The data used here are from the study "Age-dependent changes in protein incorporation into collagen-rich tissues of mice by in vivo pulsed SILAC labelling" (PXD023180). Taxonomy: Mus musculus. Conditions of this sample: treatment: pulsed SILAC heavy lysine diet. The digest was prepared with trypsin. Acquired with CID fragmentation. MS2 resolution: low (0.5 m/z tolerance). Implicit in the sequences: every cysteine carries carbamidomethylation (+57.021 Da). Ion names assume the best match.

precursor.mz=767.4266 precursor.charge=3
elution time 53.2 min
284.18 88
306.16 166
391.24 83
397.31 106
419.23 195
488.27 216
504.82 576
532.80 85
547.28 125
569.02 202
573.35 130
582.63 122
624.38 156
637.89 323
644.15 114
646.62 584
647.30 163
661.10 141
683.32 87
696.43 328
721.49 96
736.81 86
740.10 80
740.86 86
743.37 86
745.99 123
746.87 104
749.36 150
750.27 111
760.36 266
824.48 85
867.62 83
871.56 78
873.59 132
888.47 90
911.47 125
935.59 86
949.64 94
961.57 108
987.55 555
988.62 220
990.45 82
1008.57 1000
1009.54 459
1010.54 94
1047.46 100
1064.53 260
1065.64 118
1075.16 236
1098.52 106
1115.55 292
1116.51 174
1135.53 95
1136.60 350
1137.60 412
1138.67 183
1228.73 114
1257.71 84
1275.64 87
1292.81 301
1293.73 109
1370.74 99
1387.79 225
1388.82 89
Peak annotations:
  504.82 y9 2+
  532.80 b10 2+
  573.35 b11-H2O 2+
  582.63 b11 2+
  646.62 b12 2+
  683.32 y12 2+
  696.43 y19 3+
  721.49 b7
  740.10 y13 2+
  824.48 y7
  911.47 y8
  935.59 b9
  990.45 y9-H2O
  1008.57 y9
  1009.54 y9 M+1
  1064.53 b10
  1065.64 b10 M+1
  1137.60 y10
  1138.67 y10 M+1
  1292.81 b12
  1293.73 b12 M+1
Call: TLTGK[+6.0201]TITLEVEPSDTIENVK[+6.0201]
Match confidence: very likely, 90%
Runners-up: none found
Modified residues: a heavy SILAC label on K5 and a heavy SILAC label on K21
Molecular formula: C87[13C]12H170N24O37
Measured neutral mass: 2299.258 Da
Residues whose order the peaks leave open: T1-L2, T3-I7, D15-K21